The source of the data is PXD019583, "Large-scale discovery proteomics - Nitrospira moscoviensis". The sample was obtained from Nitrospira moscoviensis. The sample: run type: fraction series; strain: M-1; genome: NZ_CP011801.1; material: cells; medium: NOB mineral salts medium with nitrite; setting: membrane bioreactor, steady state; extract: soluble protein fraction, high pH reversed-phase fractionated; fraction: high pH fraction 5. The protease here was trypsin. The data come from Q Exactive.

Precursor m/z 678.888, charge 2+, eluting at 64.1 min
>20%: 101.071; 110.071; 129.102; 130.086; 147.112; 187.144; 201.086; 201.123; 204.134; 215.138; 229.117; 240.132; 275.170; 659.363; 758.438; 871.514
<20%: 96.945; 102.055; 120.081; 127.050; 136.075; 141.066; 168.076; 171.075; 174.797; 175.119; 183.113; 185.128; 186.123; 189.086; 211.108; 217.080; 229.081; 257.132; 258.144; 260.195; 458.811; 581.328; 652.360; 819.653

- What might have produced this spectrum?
  * EVEKLVEAALAGK, probability 0.99

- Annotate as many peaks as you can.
  a1 = 102.055; y1-H2O = 129.102; y1-NH3 = 130.086; y1 = 147.112; y2-H2O = 186.123; a2 = 201.123; y2 = 204.134; b2-H2O = 211.108; b2 = 229.117; y3-NH3 = 258.144; y3 = 275.170; b5-H2O = 581.328; y7 = 659.363; y8 = 758.438; y9 = 871.514

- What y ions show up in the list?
  y1, y2, y3, y7, y8 and y9.